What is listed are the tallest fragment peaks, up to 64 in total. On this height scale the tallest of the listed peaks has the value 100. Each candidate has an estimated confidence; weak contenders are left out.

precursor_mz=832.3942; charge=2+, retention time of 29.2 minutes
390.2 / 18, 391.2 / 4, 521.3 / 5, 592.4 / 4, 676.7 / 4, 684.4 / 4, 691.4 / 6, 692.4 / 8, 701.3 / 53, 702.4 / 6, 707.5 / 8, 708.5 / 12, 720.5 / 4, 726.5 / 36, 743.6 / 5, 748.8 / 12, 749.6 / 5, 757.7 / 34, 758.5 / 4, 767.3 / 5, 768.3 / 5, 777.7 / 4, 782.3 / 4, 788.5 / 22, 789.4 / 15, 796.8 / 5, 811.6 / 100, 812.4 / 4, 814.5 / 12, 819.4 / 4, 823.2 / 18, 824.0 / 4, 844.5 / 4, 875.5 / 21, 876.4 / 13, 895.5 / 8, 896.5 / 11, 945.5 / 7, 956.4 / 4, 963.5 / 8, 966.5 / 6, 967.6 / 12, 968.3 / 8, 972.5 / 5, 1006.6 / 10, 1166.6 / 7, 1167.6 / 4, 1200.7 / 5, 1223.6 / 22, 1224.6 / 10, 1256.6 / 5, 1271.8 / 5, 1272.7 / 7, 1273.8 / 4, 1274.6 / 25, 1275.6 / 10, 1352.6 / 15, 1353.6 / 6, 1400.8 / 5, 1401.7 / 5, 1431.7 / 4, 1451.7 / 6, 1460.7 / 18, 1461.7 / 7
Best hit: IVVEGC[Carbamidomethyl]MSSPDVWGK, probability 0.99
Modified residues: carbamidomethylation on C6; Molecular formula: C72H114N18O23S2; Monoisotopic mass: 1662.7746 Da; Mass error: -0.4 ppm; Cleavages seen: 10 of 14; Order not fixed by the main ion series: I1-V2, P10-V12, G14-K15
What each peak is:
390.2 / 18 "y3", 391.2 / 4 "y3+i", 521.3 / 5 "unknown", 592.4 / 4 "unknown", 676.7 / 4 "unknown", 684.4 / 4 "y6-17", 691.4 / 6 "unknown", 692.4 / 8 "unknown", 701.3 / 53 "y6", 702.4 / 6 "y6+i", 707.5 / 8 "unknown", 708.5 / 12 "unknown", 720.5 / 4 "unknown", 726.5 / 36 "y13^2", 743.6 / 5 "unknown", 748.8 / 12 "unknown", 749.6 / 5 "unknown", 757.7 / 34 "unknown", 758.5 / 4 "unknown", 767.3 / 5 "unknown", 768.3 / 5 "unknown", 777.7 / 4 "unknown", 782.3 / 4 "unknown", 788.5 / 22 "y7", 789.4 / 15 "b7", 796.8 / 5 "unknown", 811.6 / 100 "unknown", 812.4 / 4 "unknown", 814.5 / 12 "unknown", 819.4 / 4 "unknown", 823.2 / 18 "p-18^2", 824.0 / 4 "unknown", 844.5 / 4 "unknown", 875.5 / 21 "y8", 876.4 / 13 "unknown", 895.5 / 8 "unknown", 896.5 / 11 "unknown", 945.5 / 7 "b9-18", 956.4 / 4 "unknown", 963.5 / 8 "b9", 966.5 / 6 "unknown", 967.6 / 12 "unknown", 968.3 / 8 "unknown", 972.5 / 5 "unknown", 1006.6 / 10 "y9", 1166.6 / 7 "y10", 1167.6 / 4 "y10+i", 1200.7 / 5 "unknown", 1223.6 / 22 "y11", 1224.6 / 10 "y11+i", 1256.6 / 5 "b12-18", 1271.8 / 5 "unknown", 1272.7 / 7 "unknown", 1273.8 / 4 "unknown", 1274.6 / 25 "b12", 1275.6 / 10 "b12+i", 1352.6 / 15 "y12", 1353.6 / 6 "y12+i", 1400.8 / 5 "unknown", 1401.7 / 5 "unknown", 1431.7 / 4 "unknown", 1451.7 / 6 "y13", 1460.7 / 18 "b13", 1461.7 / 7 "b13+i"

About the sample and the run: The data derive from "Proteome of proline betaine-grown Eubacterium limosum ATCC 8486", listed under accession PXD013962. The sample was taken from Eubacterium limosum. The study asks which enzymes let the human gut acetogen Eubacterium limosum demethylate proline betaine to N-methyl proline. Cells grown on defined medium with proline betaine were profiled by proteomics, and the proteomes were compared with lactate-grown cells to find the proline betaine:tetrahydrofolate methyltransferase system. The sample: strain: ATCC 8486; material: cells; medium: defined medium with 50 mM proline betaine; treatment: growth substrate proline betaine. Proteins were digested with trypsin. Acquired on Orbitrap Fusion. Expect fragment mass errors of up to 0.5 m/z.